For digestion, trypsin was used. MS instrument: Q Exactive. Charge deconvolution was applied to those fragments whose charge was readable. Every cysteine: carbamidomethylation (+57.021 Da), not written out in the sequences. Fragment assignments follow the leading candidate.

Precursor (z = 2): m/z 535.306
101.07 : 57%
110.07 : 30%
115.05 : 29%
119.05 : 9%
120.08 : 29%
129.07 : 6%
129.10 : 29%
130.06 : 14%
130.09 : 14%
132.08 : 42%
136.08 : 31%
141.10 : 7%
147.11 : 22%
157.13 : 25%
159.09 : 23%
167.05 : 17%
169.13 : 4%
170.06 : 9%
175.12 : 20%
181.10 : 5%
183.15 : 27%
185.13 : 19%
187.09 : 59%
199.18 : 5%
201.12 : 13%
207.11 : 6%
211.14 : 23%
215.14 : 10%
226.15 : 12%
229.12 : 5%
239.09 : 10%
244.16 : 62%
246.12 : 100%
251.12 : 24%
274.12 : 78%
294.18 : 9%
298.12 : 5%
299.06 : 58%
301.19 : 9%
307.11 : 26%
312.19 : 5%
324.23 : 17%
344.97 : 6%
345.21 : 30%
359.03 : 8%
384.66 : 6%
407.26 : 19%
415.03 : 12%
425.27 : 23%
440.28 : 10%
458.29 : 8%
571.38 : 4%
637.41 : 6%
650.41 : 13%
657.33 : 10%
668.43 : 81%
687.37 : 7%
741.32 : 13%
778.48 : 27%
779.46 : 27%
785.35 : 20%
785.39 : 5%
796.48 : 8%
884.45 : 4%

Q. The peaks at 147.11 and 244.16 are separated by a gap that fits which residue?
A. The difference is 97.05, which corresponds to proline (P), residue mass 97.05.

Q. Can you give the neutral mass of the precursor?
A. That works out to 1068.597 Da: (m/z − 1.00728) × 2.

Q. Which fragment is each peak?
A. y1 = 147.11 | y2 = 244.16 | y3 = 345.21 | y4 = 458.29 | y5 = 571.38 | y6 = 668.43 | y7 = 796.48 | b2 = 274.12 | y1-H2O = 129.10 | y1-NH3 = 130.09 | y2-H2O = 226.15 | y4-H2O = 440.28 | y6-H2O = 650.41 | y7-H2O = 778.48 | y7-NH3 = 779.46 | a2 = 246.12 | internal LTP-H2O = 294.18 | internal LTP = 312.19 | internal PIL = 324.23 | internal PILT = 425.27 | immonium Q = 101.07 | immonium W = 159.09

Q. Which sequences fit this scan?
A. SWQPILTPK
Probability: 0.99

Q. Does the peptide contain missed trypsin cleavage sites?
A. The peptide contains none.

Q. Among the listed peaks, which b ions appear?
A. b2.

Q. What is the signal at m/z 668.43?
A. The ion observed at m/z 668.43 is y6. It represents the last 6 residues (PILTPK), charge 1+.

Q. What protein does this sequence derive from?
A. Aminophospholipid translocase regulatory protein (DASC09_027510, A0AAV5QL53, Saccharomycopsis crataegensis), residues 39 to 47.